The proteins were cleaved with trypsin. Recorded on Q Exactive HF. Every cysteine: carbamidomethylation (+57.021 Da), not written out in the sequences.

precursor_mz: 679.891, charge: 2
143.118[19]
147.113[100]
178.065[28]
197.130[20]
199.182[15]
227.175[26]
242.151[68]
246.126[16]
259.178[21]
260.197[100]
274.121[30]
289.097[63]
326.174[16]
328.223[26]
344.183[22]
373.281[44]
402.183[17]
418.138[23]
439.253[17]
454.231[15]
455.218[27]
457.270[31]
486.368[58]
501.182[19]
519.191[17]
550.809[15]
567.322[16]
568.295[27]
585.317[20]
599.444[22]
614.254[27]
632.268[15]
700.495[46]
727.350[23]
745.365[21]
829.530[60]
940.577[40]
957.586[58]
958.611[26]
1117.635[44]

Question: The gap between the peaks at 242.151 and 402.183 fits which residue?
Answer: The gap comes to 160.032. The residue that fits is cysteine (C) with carbamidomethylation, residue mass 160.031.

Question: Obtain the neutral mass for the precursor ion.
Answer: Result 1357.767 Da; calc: (m/z − 1.00728) × 2.

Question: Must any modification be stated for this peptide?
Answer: No, nothing to report.

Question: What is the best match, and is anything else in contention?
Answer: GALCQETILIIK
Confidence: 0.99

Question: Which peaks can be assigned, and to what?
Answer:
y1	147.113
internal IL-CO	199.182
internal IL	227.175
b3	242.151
internal LC-CO	246.126
y2	260.197
internal LC	274.121
internal CQ	289.097
internal ETI-H2O	326.174
internal TIL	328.223
internal ETI	344.183
y3	373.281
b4	402.183
internal CQE	418.138
y4	486.368
y9-NH3²⁺	550.809
y5	599.444
y6	700.495
y7	829.530
y8-NH3	940.577
y8	957.586
y9	1117.635

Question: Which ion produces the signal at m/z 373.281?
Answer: You are looking at y3 at m/z 373.281, which corresponds to the last 3 residues (IIK), charge 1+.